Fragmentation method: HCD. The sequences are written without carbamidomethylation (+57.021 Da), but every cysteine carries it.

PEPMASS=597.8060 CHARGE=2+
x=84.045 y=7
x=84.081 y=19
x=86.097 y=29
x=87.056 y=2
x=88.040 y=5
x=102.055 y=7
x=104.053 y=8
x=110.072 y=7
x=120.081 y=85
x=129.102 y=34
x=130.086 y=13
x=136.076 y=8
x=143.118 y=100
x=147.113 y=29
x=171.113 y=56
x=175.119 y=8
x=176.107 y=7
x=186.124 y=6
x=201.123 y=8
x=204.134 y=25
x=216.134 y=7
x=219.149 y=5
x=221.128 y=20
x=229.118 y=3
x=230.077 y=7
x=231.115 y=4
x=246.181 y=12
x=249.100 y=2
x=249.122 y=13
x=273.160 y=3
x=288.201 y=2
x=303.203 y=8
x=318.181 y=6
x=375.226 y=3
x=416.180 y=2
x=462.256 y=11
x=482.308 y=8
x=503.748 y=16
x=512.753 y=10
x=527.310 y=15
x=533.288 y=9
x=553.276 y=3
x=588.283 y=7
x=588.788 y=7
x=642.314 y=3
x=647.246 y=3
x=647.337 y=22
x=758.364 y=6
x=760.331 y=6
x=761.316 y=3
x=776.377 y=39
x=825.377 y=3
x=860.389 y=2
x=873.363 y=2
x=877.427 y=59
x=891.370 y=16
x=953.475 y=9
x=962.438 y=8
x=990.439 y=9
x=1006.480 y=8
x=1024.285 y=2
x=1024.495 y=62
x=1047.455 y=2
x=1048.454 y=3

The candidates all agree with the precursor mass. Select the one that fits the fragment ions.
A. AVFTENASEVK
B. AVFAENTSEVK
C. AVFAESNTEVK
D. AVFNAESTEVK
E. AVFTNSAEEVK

Choice A (AVFTENASEVK).

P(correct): 99%
Annotation: 143.118 [a2] | 120.081 [immonium F] | 1024.495 [y9] | 877.427 [y8] | 171.113 [b2] | 776.377 [y7] | 129.102 [y1-H2O] | 147.113 [y1] | 647.337 [y6] | 221.128 [FT-CO internal] | 84.081 [immonium K-NH3] | 503.748 [y9-H2O^2+] | 249.122 [FT internal] | 130.086 [y1-NH3] | 246.181 [y2] | 462.256 [y4] | 512.753 [y9^2+] | 533.288 [y5] | 201.123 [EV-CO internal] | 1006.480 [y9-H2O] | 102.055 [immonium E] | 84.045 [immonium E-H2O] | 758.364 [y7-H2O] | 318.181 [b3] | 231.115 [FT-H2O internal] | 375.226 [y3] | 229.118 [EV internal] | 553.276 [y10-H2O^2+] | 416.180 [TENA internal] | 87.056 [immonium N]